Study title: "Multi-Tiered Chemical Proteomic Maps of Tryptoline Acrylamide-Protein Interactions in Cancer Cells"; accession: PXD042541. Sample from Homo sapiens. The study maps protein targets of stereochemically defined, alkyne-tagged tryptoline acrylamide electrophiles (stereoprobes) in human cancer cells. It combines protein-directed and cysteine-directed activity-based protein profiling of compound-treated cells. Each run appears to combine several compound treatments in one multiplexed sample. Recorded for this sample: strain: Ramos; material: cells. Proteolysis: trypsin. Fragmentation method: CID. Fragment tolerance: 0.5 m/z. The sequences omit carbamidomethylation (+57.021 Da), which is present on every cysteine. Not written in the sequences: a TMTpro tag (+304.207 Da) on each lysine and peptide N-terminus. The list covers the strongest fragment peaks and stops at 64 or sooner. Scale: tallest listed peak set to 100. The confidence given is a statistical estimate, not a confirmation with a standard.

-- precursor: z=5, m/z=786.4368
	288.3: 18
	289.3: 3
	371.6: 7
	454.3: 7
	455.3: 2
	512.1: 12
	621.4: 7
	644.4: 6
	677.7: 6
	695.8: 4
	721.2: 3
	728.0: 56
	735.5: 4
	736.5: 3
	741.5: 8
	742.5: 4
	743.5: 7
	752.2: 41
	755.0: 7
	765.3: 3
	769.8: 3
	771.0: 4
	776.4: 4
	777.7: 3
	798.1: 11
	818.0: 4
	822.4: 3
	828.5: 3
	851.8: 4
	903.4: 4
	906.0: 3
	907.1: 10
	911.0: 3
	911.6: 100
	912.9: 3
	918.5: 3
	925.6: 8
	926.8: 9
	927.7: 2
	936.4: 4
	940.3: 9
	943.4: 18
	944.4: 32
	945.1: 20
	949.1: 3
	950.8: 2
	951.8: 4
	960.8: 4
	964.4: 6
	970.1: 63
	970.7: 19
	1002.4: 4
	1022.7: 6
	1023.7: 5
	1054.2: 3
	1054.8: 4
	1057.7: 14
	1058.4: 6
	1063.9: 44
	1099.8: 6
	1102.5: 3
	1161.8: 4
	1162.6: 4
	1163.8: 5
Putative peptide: QGRPTLQEGPGLQQKPRPEAEPPSPPSGDLR
Confidence in the match: fairly high
Alternative assignments: n/a
Mods: only the fixed ones
Chemical formula: C158[13C]14H281N47[15N]4O53
Precursor error: +6.7 ppm
Share of listed intensity explained: 13%
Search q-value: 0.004
Order taken from the database: Q1-P4, T5-A20, P26-D29, L30-R31
Assigned peaks: [(288.3, "y2"), (512.1, "y10 2+"), (644.4, "y6"), (741.5, "y7"), (742.5, "y7 iso1"), (743.5, "b4"), (828.5, "y8"), (925.6, "y9"), (926.8, "b20 3+"), (1022.7, "y10"), (1023.7, "y10 iso1")]